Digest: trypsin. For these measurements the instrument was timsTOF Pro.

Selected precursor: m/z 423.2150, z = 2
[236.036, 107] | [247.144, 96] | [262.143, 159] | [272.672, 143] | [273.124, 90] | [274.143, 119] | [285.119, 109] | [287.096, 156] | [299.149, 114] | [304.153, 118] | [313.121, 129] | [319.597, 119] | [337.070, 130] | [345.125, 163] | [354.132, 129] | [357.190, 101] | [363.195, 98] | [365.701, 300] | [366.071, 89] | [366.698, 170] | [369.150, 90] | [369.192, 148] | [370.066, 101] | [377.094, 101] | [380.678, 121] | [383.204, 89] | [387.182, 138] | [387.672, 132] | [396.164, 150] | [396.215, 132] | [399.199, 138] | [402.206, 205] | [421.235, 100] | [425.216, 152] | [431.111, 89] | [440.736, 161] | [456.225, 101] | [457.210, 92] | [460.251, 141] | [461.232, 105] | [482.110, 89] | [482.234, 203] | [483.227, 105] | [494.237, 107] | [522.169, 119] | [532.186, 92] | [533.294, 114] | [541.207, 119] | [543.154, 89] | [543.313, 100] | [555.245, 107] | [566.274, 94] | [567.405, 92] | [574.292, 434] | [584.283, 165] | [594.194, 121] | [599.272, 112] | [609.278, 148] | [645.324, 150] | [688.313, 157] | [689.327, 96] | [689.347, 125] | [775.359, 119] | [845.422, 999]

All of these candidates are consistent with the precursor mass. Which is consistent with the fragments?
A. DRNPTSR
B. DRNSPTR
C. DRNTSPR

The answer is A. b and y ions with a match: 6 for A, 3 for B and 3 for C.

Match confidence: 0.99
Peak assignments: 357.190 y6-NH3²⁺, 363.195 y3, 365.701 y6²⁺, 369.150 b3-NH3, 460.251 y4, 483.227 b4, 566.274 b5-H2O, 574.292 y5, 584.283 b5, 845.422 precursor